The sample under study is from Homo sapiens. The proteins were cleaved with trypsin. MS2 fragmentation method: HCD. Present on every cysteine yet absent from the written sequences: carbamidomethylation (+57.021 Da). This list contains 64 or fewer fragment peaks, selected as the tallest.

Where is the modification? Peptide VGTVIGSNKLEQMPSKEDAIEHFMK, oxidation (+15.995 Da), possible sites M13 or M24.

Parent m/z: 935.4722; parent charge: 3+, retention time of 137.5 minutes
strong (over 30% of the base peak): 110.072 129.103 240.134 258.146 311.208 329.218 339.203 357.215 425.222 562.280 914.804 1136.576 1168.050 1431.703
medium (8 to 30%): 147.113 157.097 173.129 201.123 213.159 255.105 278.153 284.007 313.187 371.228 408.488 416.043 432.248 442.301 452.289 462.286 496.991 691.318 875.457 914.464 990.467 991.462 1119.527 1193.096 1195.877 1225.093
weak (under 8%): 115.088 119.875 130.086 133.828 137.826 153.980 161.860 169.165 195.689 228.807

Judged by y3 at 425.222, y4 at 562.280 and y12 at 1431.703, the fit is to M13 and not to M24. M13 bears the modification, and the peptide is VGTVIGSNKLEQM[Oxidation]PSKEDAIEHFMK.

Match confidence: 0.99
Peaks accounted for: 147.11 [y1] | 278.15 [y2] | 425.22 [y3] | 562.28 [y4] | 691.32 [y5] | 875.46 [y7] | 990.47 [y8] | 1119.53 [y9] | 1431.70 [y12] | 1168.05 [y20^2] | 157.10 [b2] | 258.15 [b3] | 357.22 [b4] | 130.09 [y1-17] | 240.13 [b3-18] | 339.20 [b4-18] | 452.29 [b5-18] | 129.10 [a2] | 329.22 [a4] | 173.13 [int(TV-28)] | 201.12 [int(TV)] | 213.16 [int(VI)] | 313.19 [int(PSK)] | 371.23 [int(KLE)] | 110.07 [Imm-H]